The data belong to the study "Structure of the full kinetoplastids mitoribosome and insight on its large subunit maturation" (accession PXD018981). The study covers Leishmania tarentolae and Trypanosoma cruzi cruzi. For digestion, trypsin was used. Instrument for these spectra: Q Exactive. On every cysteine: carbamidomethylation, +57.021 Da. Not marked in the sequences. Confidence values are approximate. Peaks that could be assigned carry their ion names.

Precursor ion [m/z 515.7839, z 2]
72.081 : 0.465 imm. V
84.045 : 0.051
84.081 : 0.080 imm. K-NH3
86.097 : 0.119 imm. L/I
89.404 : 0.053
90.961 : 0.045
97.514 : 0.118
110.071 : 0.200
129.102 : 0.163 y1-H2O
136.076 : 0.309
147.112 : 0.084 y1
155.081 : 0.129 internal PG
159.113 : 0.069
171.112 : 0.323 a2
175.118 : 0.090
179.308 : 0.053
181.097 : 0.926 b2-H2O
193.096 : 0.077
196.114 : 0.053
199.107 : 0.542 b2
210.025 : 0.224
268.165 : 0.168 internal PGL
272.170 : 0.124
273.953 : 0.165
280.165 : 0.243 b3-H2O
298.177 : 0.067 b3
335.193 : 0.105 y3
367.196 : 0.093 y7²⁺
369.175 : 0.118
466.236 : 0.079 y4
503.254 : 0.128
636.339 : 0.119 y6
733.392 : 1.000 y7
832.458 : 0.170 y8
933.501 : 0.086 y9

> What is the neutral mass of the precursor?
A neutral mass of 1029.553 Da follows from (m/z − 1.00728) × 2.

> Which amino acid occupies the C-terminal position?
Lysine, K.

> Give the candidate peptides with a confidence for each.
  PTVPGLMSTK - 99%

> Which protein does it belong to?
Mitochondrial ribosomal protein S18 (LtaPh_3623400, A0A640KWC9, Leishmania tarentolae), residues 286 to 295; the same sequence is also encoded elsewhere (other genes: 3).

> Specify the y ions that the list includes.
y1, y3, y4, y6, y7, y8 and y9.